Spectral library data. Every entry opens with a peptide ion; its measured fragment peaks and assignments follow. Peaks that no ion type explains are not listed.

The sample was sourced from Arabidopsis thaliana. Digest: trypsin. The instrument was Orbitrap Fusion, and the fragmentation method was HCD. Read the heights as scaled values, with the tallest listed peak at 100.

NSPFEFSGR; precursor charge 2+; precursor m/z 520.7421
<pre>
87.05 ... 5 a1
120.08 ... 8 immonium F
157.10 ... 4 internal SP-CO
158.09 ... 3 y1-NH3
167.08 ... 6 internal SP-H2O
174.09 ... 40 a2
175.12 ... 7 y1
185.09 ... 4 internal SP
202.08 ... 18 b2
215.11 ... 2 y2-NH3
217.13 ... 38 internal PF-CO
232.14 ... 4 y2
245.13 ... 20 internal PF
249.12 ... 3 internal FE-CO
277.12 ... 4 internal FE
281.12 ... 3 b3-H2O
282.11 ... 4 b3-NH3
299.14 ... 3 b3
302.15 ... 3 y3-NH3
319.17 ... 11 y3
371.68 ... 3 y6^2
374.17 ... 11 internal PFE
411.20 ... 3 y7-H2O^2
420.21 ... 80 y7^2
449.21 ... 2 y4-NH3
454.72 ... 4 y8-H2O^2
463.72 ... 5 y8^2
466.24 ... 48 y4
511.74 ... 4 precursor-H2O^2
512.23 ... 4 precursor-NH3^2
577.27 ... 8 y5-H2O
595.28 ... 81 y5
724.35 ... 2 y6-H2O
742.35 ... 86 y6
821.39 ... 2 y7-H2O
822.37 ... 3 y7-NH3
839.40 ... 100 y7
</pre>
Certainty: 0.99

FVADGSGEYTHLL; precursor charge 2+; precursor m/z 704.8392
<pre>
110.07 ... 5 immonium H
120.08 ... 53 immonium F
136.08 ... 2 immonium Y
143.12 ... 3 internal VA-CO
159.08 ... 1 internal AD-CO
171.11 ... 2 internal VA
187.07 ... 3 internal AD
219.15 ... 100 a2
223.15 ... 2 internal HL-CO
239.11 ... 4 internal TH
244.09 ... 1 internal ADG
245.19 ... 2 y2
247.14 ... 37 b2
251.15 ... 7 internal HL
318.18 ... 4 b3
352.20 ... 3 internal THL
382.24 ... 16 y3
402.18 ... 3 internal YTH
479.73 ... 1 y9-H2O^2
483.29 ... 8 y4
515.26 ... 3 internal YTHL
646.35 ... 8 y5
775.39 ... 2 y6
832.42 ... 9 y7
919.44 ... 4 y8
958.46 ... 2 y9-H2O
976.47 ... 17 y9
1091.50 ... 16 y10
1144.52 ... 7 y11-H2O
1162.53 ... 42 y11
1261.60 ... 2 y12
</pre>
Certainty: 0.99